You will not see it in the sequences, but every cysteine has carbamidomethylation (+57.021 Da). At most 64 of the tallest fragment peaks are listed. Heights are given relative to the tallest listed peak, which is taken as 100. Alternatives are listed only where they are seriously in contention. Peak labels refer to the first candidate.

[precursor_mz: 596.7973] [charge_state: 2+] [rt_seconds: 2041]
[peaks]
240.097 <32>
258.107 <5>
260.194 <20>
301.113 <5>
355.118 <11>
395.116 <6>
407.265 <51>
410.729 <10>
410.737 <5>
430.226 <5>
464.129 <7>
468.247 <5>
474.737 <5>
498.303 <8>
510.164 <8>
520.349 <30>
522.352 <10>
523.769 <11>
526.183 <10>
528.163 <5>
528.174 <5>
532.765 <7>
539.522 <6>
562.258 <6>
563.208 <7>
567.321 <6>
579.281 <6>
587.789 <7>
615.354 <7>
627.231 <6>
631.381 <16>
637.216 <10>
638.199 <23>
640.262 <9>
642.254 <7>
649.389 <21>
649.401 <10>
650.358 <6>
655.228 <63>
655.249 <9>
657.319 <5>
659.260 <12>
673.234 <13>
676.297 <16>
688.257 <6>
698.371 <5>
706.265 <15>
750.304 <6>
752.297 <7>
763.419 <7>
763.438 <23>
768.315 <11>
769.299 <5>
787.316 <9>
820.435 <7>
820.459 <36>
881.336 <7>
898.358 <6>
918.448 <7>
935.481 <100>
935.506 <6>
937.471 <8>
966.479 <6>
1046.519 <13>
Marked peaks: 260.194 [y2], 407.265 [y3], 520.349 [y4], 649.389 [y5], 763.438 [y6], 820.459 [y7], 410.729 [y7^2+], 935.481 [y8], 468.247 [y8^2+], 258.107 [b2], 673.234 [b6], 631.381 [y5-H2O], 918.448 [y8-NH3], 1046.519 [y9-NH3], 523.769 [y9-NH3^2+], 240.097 [b2-H2O], 355.118 [b3-H2O], 526.183 [b5-H2O], 655.228 [b6-H2O], 768.315 [b7-H2O], 769.299 [b7-NH3], 587.789 [precursor-H2O^2+], 301.113 [QDG internal]
Top candidate: EQDGNEIFIK
Probability: 0.99
Lower-ranked matches: none found
Modified residues: none
Molecular formula: C52H81N13O19
Theoretical neutral mass: 1191.5772 Da
Mass error: +2.4 ppm
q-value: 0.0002
From protein: Dihydrolipoyl dehydrogenase (NEF87_001197, A0ABY6HN38)
Location: 137-146
Organism: Candidatus Lokiarchaeum

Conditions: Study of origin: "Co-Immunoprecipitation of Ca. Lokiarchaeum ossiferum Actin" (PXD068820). Sample source (organism): Candidatus Lokiarchaeum ossiferum. Sample details: material: formaldehyde-crosslinked cell lysate; treatment: anti-Lokiactin antibody pull-down; extract: immunoprecipitation, on-bead digest. Proteins were proteolysed with trypsin. The mass spectrometer used for acquisition was timsTOF HT.